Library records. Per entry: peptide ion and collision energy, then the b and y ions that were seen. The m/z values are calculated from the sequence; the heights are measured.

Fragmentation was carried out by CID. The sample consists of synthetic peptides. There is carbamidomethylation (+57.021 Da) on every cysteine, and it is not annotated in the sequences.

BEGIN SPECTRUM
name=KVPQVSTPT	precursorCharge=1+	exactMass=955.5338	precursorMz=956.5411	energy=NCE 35
| Mass | relative abundance | Annotation |
| :--- | :--- | :--- |
| 325.2234 | 150 | b3 |
| 453.2820 | 20 | b4 |
| 552.3504 | 130 | b5 |
| 639.3824 | 60 | b6 |
| 729.3777 | 859 | y7 |
| 740.4301 | 999 | b7 |
| 828.4462 | 90 | y8 |
| 837.4828 | 230 | b8 |
END SPECTRUM

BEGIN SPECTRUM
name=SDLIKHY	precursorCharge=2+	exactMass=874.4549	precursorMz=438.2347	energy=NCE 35
| Mass | relative abundance | Annotation |
| :--- | :--- | :--- |
| 182.0812 | 140 | y1 |
| 203.0663 | 60 | b2 |
| 316.1503 | 130 | b3 |
| 319.1401 | 130 | y2 |
| 337.2052 | 340 | y5++ |
| 347.6978 | 120 | b6++ |
| 394.7187 | 70 | y6++ |
| 429.2344 | 999 | b4 |
| 447.2350 | 60 | y3 |
| 560.3191 | 150 | y4 |
| 673.4032 | 110 | y5 |
| 694.3882 | 50 | b6 |
END SPECTRUM

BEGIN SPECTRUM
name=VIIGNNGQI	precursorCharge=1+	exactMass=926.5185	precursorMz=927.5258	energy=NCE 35
| Mass | relative abundance | Annotation |
| :--- | :--- | :--- |
| 326.2438 | 20 | b3 |
| 431.2249 | 20 | y4 |
| 497.3082 | 110 | b5 |
| 545.2678 | 30 | y5 |
| 602.2892 | 430 | y6 |
| 611.3511 | 120 | b6 |
| 668.3726 | 140 | b7 |
| 715.3734 | 999 | y7 |
| 796.4312 | 470 | b8 |
| 828.4574 | 30 | y8 |
END SPECTRUM

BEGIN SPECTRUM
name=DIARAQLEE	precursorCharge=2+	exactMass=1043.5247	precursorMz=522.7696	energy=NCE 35
| Mass | relative abundance | Annotation |
| :--- | :--- | :--- |
| 148.0604 | 30 | y1 |
| 229.1183 | 130 | b2 |
| 277.1030 | 200 | y2 |
| 300.1554 | 50 | b3 |
| 373.1956 | 10 | y6++ |
| 384.7218 | 80 | b7++ |
| 390.1871 | 310 | y3 |
| 408.7141 | 20 | y7++ |
| 449.2431 | 849 | b8++ |
| 456.2565 | 260 | b4 |
| 589.2828 | 110 | y5 |
| 655.3522 | 649 | b6 |
| 745.3839 | 80 | y6 |
| 768.4363 | 879 | b7 |
| 816.4210 | 500 | y7 |
| 897.4789 | 999 | b8 |
END SPECTRUM